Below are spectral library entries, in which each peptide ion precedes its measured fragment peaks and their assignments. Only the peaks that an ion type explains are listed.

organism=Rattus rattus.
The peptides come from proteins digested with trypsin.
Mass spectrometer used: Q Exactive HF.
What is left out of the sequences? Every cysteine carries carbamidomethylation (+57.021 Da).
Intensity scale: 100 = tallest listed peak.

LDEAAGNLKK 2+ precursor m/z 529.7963
84.045 3 imm(E-H2O)
84.081 18 imm(K-NH3)
86.097 100 imm(L/I)
101.108 3 imm(K)
102.056 9 imm(E)
129.102 38 y1-H2O
130.086 6 y1-NH3
147.113 10 y1
172.071 4 internal GN
201.088 3 internal EA
201.123 29 a2
217.082 8 internal DE-CO
229.118 36 b2
242.187 8 internal LK
243.109 14 internal AGN
245.077 14 internal DE
257.197 3 y2-H2O
275.207 12 y2
285.155 3 internal GNL
316.114 9 internal DEA
358.163 5 b3
387.150 4 internal DEAA
388.293 4 y3
406.736 6 y8-H2O^2
559.356 11 y5
630.397 18 y6
701.429 14 y7
812.457 5 y8-H2O
830.471 10 y8
945.496 9 y9
Chance of being right: 99%